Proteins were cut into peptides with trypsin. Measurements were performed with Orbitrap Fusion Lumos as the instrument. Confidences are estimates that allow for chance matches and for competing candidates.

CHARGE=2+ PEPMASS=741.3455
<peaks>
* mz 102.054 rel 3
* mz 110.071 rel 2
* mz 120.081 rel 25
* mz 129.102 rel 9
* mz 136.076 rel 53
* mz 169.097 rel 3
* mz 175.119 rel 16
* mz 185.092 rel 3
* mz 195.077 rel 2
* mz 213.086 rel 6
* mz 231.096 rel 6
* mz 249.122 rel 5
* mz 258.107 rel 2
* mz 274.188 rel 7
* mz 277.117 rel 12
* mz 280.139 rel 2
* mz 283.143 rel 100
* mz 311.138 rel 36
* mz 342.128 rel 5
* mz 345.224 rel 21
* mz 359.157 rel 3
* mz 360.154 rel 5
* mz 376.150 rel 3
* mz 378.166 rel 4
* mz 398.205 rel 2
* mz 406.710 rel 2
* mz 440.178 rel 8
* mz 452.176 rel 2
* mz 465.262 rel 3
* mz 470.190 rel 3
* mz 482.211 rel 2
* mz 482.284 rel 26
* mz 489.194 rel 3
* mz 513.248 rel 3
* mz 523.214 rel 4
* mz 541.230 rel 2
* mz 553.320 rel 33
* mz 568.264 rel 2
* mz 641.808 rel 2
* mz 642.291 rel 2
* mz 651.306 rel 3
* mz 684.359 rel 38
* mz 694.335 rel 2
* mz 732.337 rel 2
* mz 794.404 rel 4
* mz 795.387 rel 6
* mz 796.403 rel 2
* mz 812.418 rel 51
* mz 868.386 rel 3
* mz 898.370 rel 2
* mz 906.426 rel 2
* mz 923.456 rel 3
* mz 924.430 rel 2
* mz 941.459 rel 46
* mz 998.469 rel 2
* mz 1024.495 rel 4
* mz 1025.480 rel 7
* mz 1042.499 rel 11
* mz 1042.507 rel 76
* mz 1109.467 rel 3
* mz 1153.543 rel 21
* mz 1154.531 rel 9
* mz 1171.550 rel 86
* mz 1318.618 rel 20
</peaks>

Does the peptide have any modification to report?
No, nothing to report.

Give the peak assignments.
175.119 -> y1, 274.188 -> y2, 345.224 -> y3, 482.284 -> y4, 553.320 -> y5, 684.359 -> y6, 812.418 -> y7, 406.710 -> y7++, 941.459 -> y8, 1042.507 -> y9, 1171.550 -> y10, 1318.618 -> y11, 311.138 -> b2, 440.178 -> b3, 541.230 -> b4, 795.387 -> y7-NH3, 923.456 -> y8-H2O, 924.430 -> y8-NH3, 1024.495 -> y9-H2O, 1025.480 -> y9-NH3, 513.248 -> y9-NH3++, 1153.543 -> y10-H2O, 1154.531 -> y10-NH3, 651.306 -> y11-NH3++, 523.214 -> b4-H2O, 283.143 -> a2, 732.337 -> parent-H2O++, 213.086 -> internal-ET-H2O, 231.096 -> internal-ET, 249.122 -> internal-FE-CO, 258.107 -> internal-EQ, 277.117 -> internal-FE, 280.139 -> internal-AHA, 359.157 -> internal-TEQ, 360.154 -> internal-FET-H2O, 378.166 -> internal-FET, 102.054 -> E immonium, 110.071 -> H immonium, 120.081 -> F immonium, 136.076 -> Y immonium

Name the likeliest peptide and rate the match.
1) YFETEQMAHAVR (prob. 0.99)

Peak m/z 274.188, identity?
At m/z 274.188: y2, corresponding to the last 2 residues (VR), charge 1+.

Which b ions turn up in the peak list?
b2, b3 and b4.

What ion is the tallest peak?
m/z 283.143 is labelled a2, which refers to the first 2 residues (YF), charge 1+, minus CO.